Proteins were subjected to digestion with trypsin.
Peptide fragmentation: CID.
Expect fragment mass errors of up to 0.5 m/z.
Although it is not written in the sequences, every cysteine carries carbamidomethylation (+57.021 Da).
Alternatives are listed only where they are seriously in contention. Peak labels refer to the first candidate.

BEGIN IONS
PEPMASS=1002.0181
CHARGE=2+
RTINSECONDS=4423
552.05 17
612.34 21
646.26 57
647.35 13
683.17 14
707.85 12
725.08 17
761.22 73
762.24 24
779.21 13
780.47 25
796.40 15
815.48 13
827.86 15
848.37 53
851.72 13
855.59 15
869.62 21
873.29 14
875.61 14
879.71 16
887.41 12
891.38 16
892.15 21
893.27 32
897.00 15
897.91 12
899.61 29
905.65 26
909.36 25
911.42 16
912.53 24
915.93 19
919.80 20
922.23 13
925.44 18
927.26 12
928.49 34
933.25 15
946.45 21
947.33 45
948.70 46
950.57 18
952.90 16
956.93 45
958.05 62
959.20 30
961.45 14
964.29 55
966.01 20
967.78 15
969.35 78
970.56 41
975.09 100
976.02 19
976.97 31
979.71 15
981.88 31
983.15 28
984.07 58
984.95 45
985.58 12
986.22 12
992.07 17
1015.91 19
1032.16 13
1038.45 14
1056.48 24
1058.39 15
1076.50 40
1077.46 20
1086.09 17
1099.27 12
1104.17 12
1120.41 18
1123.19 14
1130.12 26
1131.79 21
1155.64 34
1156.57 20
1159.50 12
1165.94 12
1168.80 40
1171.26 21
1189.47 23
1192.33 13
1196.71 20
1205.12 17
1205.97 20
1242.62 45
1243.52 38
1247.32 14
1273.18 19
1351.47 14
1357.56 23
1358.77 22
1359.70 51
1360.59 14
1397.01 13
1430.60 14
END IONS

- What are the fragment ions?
  y6 646.26 | y7 761.22 | y8 848.37 | y9 947.33 | y10 1076.50 | y11 1189.47 | y13 1359.70 | b11 1056.48 | b12 1155.64 | b13 1242.62 | b14 1357.56 | b9-H2O 796.40 | y6 isotope 647.35 | y7 isotope 762.24 | y10 isotope 1077.46 | b12 isotope 1156.57 | b13 isotope 1243.52 | y13 isotope 1360.59

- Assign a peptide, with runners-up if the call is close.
  SADVLSAGLLEVSDPSLSSR - 0.99

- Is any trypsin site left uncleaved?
  No missed sites.

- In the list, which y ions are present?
  y6, y7, y8, y9, y10, y11 and y13.

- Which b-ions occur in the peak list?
  b11, b12, b13 and b14.

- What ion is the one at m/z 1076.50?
  m/z 1076.50, ion y10, the last 10 residues (EVSDPSLSSR), charge 1+.